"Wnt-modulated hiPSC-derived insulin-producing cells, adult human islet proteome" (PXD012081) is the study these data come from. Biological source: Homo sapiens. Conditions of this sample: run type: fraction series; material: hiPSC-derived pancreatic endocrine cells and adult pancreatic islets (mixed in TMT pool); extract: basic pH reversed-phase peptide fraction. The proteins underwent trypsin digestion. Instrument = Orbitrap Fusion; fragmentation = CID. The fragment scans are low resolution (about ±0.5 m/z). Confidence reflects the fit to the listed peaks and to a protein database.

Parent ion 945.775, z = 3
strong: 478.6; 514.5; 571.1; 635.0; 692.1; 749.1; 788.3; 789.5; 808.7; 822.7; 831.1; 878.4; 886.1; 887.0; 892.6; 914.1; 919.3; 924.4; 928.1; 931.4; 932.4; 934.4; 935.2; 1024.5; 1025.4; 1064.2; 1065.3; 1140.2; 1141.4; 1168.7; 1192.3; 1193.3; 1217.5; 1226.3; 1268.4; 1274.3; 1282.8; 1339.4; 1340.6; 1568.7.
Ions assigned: 788.3: y6, 935.2: y7, 1064.2: y8, 1192.3: y9, 1339.4: y10, 478.6: b7++, 514.5: b8++, 571.1: b9++, 1268.4: b10, 635.0: b10++, 692.1: b11++, 749.1: b12++, 822.7: b13++, 886.1: b14++, 1024.5: b16++, 1168.7: b18++, 1226.3: b19++, 1282.8: b20++, 931.4: y15-H2O++, 1217.5: b19-NH3++ or b19-H2O++, 789.5: y6 13C, 1193.3: y9 13C
Possible sequences: {"[TMT6plex]-ASEHAC[Carbamidomethyl]AALQNNFQEFC[Carbamidomethyl]QDLPR": "99%"}
Molecular formula: C117[13C]4H184N35[15N]O39S2
Intensity explained: 61%
Protein: Envoplakin (EVPL, Q92817)
Residues: 698-719
Protein's organism: Homo sapiens
Order not shown by the fragments: A1-A7, C17-Q18, P21-R22